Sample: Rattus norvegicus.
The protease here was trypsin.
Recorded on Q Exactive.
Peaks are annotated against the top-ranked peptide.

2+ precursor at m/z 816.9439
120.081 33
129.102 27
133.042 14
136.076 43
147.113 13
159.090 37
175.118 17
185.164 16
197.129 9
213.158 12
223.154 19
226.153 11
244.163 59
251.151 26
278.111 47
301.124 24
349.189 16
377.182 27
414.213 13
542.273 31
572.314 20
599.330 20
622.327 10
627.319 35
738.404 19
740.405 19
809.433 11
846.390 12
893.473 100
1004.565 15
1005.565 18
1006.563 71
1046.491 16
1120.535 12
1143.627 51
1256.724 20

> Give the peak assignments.
y1+ +R (175.118); y5+ (622.327); y8+ +GTI (893.473); y9+ +I (1006.563); y10+ +H (1143.627); y10++ (572.314); y11+ +L (1256.724); b3+ +GGY (278.111); b4+ +V (377.182); b6+ +LH (627.319); b7+ +I (740.405); a6+ (599.330); VL-CO internal (185.164); VL internal (213.158); LH-CO internal (223.154); LH internal (251.151); Y immonium (136.076)

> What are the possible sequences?
GGYVLHIGTIYGNLR
Confidence: very strong, 99%

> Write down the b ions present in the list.
b3, b4, b6 and b7.

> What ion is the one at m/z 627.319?
mz=627.319; ion=b6+; description=the first 6 residues (GGYVLH), charge 1+